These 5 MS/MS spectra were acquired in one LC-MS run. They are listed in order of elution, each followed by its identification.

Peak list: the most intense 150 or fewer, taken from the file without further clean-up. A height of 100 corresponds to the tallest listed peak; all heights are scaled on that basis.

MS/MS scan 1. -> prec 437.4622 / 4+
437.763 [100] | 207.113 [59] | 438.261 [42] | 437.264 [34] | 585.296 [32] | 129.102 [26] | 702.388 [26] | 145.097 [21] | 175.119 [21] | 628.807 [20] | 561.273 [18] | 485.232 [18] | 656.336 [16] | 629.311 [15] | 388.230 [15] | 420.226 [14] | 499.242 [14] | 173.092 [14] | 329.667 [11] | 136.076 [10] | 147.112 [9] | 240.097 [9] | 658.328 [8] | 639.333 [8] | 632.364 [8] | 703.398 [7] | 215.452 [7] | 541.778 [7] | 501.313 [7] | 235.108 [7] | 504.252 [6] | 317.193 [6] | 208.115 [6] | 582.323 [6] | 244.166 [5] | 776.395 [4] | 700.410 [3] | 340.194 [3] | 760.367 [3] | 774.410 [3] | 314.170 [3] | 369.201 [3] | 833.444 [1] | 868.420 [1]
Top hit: SFQQSSLGRDSQGHGR [90%]
Explained intensity: 29%
Precursor neutral mass: 1745.820 Da
Assigned peaks:
mz,ion
207.113,a_2
585.296,y_11^2+
175.119,y_1
628.807,y_12^2+
485.232,y_9^2+
629.311,y_12^2+ M+1
541.778,y_10^2+
235.108,b_2
208.115,a_2 M+1
760.367,b_7-18
369.201,y_3

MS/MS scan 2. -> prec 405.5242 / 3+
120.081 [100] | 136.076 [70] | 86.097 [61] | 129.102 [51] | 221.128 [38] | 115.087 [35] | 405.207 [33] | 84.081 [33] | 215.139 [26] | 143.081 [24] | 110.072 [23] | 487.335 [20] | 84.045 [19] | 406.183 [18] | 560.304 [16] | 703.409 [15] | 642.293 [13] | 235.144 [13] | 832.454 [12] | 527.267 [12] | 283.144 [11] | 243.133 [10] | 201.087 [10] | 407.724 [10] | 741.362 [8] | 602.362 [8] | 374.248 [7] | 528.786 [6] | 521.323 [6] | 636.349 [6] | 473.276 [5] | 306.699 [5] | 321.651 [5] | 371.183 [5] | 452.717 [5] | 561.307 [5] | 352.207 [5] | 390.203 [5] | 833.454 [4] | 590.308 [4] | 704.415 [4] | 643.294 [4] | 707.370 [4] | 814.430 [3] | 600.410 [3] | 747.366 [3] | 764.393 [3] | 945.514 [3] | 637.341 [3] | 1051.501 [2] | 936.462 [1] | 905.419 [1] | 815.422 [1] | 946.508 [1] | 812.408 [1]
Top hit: FYYVDHNTR [99%]
Explained intensity: 32%
Taxon: Mus musculus
Precursor neutral mass: 1213.551 Da
Assigned peaks:
mz,ion
120.081,imm F
136.076,imm Y
110.072,imm H
642.293,y_5
527.267,y_4
283.144,a_2
741.362,y_6
321.651,y_5^2+
371.183,y_6^2+
452.717,y_7^2+
643.294,y_5 M+1

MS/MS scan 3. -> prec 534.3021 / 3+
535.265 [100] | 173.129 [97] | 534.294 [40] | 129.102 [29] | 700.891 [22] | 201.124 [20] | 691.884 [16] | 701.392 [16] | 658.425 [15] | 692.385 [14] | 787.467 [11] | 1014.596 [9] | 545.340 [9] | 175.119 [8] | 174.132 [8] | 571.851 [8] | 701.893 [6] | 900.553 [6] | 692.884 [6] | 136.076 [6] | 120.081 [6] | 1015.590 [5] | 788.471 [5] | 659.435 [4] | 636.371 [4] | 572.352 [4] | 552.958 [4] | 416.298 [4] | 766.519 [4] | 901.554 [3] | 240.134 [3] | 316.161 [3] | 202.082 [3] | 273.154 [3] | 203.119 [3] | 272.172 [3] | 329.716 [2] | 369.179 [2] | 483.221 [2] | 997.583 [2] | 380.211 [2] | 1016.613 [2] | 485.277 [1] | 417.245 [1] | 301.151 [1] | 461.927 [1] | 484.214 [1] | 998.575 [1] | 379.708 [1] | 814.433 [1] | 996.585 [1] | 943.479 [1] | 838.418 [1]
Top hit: TVEEKNLEIERLK [99%]
Explained intensity: 61%
Taxon: Mus musculus
Precursor neutral mass: 1599.884 Da
Assigned peaks:
mz,ion
173.129,a_2
129.102,y_1-18
700.891,y_11^2+
201.124,b_2
691.884,y_11-18^2+
701.392,y_11^2+ M+1
658.425,y_5
692.385,y_11-18^2+ M+1
787.467,y_6
1014.596,y_8
545.340,y_4
174.132,a_2 M+1
571.851,y_9^2+
701.893,y_11^2+ M+2
900.553,y_7
692.884,y_11-18^2+ M+2
1015.590,y_8 M+1
788.471,y_6 M+1
636.371,y_10^2+
572.352,y_9^2+ M+1
416.298,y_3
901.554,y_7 M+1
329.716,y_5^2+
814.433,b_7
996.585,y_8-18
943.479,b_8

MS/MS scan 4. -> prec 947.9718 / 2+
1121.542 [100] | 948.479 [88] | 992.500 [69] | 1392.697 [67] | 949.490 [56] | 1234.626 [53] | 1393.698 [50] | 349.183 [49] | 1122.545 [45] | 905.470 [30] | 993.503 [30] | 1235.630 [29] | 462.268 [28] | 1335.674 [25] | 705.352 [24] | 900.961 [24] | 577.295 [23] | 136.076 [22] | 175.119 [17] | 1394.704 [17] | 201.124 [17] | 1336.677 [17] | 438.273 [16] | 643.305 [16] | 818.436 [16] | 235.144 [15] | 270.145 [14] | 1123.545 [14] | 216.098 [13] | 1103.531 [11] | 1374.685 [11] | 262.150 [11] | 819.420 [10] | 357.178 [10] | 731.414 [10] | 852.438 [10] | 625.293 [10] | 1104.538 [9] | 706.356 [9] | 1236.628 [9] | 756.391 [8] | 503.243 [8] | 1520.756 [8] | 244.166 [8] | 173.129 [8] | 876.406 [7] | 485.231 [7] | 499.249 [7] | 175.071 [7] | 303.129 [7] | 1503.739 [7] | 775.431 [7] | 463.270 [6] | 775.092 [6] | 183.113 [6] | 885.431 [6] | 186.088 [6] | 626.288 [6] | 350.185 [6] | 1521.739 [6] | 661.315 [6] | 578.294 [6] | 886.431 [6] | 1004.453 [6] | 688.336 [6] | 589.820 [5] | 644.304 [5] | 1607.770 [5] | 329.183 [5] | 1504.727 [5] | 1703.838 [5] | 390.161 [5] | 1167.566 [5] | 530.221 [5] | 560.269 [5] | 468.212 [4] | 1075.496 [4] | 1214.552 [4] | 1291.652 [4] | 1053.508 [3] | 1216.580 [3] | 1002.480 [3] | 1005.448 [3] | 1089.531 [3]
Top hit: LSSSQGTIESSLQDISSR [99%]
Explained intensity: 72%
Taxon: Mus musculus
Precursor neutral mass: 1893.929 Da
Assigned peaks:
mz,ion
1121.542,y_10
992.500,y_9
1392.697,y_13
1234.626,y_11
1393.698,y_13 M+1
349.183,y_3
1122.545,y_10 M+1
905.470,y_8
993.503,y_9 M+1
1235.630,y_11 M+1
462.268,y_4
1335.674,y_12
705.352,y_6
577.295,y_5
175.119,y_1
1394.704,y_13 M+2
201.124,b_2
1336.677,y_12 M+1
643.305,b_7-18
818.436,y_7
270.145,b_3-18
1123.545,y_10 M+2
216.098,internal SQ
1103.531,y_10-18
1374.685,y_13-18
262.150,y_2
357.178,b_4-18
1104.538,y_10-18 M+1
706.356,y_6 M+1
1236.628,y_11 M+2
756.391,b_8-18
503.243,b_5
1520.756,y_14
173.129,a_2
485.231,b_5-18
175.071,internal SS
303.129,internal SSQ
1503.739,y_14-17
463.270,y_4 M+1
183.113,b_2-18
885.431,b_9-18
186.088,internal QG
350.185,y_3 M+1
661.315,b_7
578.294,y_5 M+1
886.431,b_9-18 M+1
644.304,b_7-18 M+1
329.183,internal SLQ
390.161,internal SSSQ
560.269,b_6

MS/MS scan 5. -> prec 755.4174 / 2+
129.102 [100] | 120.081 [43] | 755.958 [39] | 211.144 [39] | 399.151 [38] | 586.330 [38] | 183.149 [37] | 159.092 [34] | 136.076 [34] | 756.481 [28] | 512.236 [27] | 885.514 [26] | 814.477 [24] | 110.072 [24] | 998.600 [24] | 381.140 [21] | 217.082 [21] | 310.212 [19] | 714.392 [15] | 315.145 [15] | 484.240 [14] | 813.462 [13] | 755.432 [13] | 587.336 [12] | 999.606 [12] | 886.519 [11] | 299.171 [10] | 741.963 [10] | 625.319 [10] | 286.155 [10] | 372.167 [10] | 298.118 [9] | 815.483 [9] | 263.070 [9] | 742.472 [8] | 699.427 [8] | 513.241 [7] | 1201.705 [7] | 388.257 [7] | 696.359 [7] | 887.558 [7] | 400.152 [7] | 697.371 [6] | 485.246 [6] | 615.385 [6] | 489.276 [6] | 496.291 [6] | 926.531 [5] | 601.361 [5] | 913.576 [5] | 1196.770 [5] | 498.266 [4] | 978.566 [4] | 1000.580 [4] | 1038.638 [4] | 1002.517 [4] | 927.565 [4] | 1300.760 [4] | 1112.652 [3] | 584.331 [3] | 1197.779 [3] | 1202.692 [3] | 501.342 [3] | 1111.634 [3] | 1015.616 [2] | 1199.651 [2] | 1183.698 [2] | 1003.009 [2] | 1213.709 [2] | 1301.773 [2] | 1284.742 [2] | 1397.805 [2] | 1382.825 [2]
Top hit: [-17.0265]-QASEILAAQNLLQK [99%]
Explained intensity: 37%
Taxon: Mus musculus
Precursor neutral mass: 1508.820 Da
Assigned peaks:
mz,ion
129.102,y_1-18
399.151,b_4
512.236,b_5
885.514,y_8
814.477,y_7
998.600,y_9
381.140,b_4-18
484.240,a_5
999.606,y_9 M+1
886.519,y_8 M+1
625.319,b_6
815.483,y_7 M+1
513.241,b_5 M+1
388.257,y_3
696.359,b_7
400.152,b_4 M+1
485.246,a_5 M+1
615.385,y_5
501.342,y_4

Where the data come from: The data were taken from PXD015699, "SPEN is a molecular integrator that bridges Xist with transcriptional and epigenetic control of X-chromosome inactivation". The sample originates from Mus musculus. Conditions of this sample: material: nuclear extract; extract: GFP-trap immunoprecipitate. Proteins were digested with trypsin. Spectra were recorded on Q Exactive HF-X using HCD fragmentation.